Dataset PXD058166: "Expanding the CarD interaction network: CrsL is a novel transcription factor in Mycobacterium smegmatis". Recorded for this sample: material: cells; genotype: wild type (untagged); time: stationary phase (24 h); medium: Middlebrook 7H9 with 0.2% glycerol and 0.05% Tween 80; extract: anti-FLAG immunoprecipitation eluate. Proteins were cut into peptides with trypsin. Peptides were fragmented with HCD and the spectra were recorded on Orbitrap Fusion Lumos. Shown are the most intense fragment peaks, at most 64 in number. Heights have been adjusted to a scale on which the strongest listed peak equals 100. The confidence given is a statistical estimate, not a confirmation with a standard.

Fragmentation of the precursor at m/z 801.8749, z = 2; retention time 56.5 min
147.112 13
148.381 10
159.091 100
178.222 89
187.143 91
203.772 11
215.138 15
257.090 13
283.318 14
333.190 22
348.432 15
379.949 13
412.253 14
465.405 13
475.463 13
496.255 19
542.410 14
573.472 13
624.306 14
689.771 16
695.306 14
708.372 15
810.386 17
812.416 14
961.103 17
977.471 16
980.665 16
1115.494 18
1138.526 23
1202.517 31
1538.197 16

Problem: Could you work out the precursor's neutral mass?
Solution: Mass (neutral) 1601.735 Da, computed as (m/z − 1.00728) × 2.

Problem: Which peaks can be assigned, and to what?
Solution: y1 147.112, y2 333.190, y3 496.255, y4 624.306, y5 810.386, y8 1115.494, y9 1202.517, b2 215.138, y9-64 1138.526, a2 187.143, immonium W 159.091

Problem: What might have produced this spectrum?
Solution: TLWSGM(ox)TWQYWK - 99%

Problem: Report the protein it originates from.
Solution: Monooxygenase (MSMEG_1030, A0QR91), residues 467 to 478 (not unique: other genes encoding it, 1).

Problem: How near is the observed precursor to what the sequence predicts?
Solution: Against the calculated m/z of 801.8741, the error is +1.0 ppm.

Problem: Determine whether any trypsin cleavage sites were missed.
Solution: Missed sites: 0.

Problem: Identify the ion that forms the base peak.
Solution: Peak at m/z 159.091, assigned immonium W: the immonium ion of tryptophan.